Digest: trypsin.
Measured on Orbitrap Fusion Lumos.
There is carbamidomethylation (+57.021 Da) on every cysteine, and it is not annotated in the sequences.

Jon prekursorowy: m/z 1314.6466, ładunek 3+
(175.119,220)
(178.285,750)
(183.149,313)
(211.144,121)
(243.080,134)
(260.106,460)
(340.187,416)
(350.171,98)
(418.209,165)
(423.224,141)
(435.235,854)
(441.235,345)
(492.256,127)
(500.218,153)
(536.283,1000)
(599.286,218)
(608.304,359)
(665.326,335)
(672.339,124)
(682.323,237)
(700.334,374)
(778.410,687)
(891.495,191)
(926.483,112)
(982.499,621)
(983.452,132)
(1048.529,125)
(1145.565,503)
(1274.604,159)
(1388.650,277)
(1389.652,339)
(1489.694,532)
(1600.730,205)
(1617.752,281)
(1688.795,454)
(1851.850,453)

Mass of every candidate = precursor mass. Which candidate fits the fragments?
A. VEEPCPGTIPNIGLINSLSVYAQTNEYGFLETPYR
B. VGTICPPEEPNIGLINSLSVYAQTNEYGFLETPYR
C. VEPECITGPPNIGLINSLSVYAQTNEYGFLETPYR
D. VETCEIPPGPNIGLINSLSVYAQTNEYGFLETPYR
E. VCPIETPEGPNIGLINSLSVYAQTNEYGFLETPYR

Candidate E.

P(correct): 99%
Peak identities: y1 = 175.119, internal PI-28 = 183.149, internal PI = 211.144, b2 = 260.106, internal PIE = 340.187, internal SVY = 350.171, y3-17 = 418.209, y3 = 435.235, internal PIET = 441.235, internal CPIE = 500.218, y4 = 536.283, b5 = 599.286, internal PEGPNI = 608.304, y5 = 665.326, a6 = 672.339, b6-18 = 682.323, b6 = 700.334, y6 = 778.410, y8 = 982.499, b9 = 983.452, y9 = 1145.565, y10 = 1274.604, y11 = 1388.650, y11 iso1 = 1389.652, y12 = 1489.694, y13-17 = 1600.730, y13 = 1617.752, y14 = 1688.795, y15 = 1851.850